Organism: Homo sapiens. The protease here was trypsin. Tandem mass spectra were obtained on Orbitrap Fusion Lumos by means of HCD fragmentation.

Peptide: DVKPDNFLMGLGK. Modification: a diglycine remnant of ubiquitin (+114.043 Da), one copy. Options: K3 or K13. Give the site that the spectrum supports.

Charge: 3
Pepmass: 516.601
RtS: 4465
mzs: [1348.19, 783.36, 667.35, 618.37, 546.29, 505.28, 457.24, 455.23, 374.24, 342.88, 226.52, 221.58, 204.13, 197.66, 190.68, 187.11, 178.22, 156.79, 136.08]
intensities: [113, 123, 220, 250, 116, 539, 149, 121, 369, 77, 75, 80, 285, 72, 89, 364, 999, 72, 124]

Agreement with y2 at 204.13, y4 at 374.24 and y5 at 505.28 is found for K3 but not for K13. With the modification at K3, the peptide reads DVK(+114.04)PDNFLMGLGK.

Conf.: very strong
Explained peaks: y2 = 204.13, y4 = 374.24, y5 = 505.28, y6 = 618.37, y10++ = 546.29, y11++ = 667.35, b3 = 457.24, b6 = 783.36, a2 = 187.11, internal K(+114.04)PD = 455.23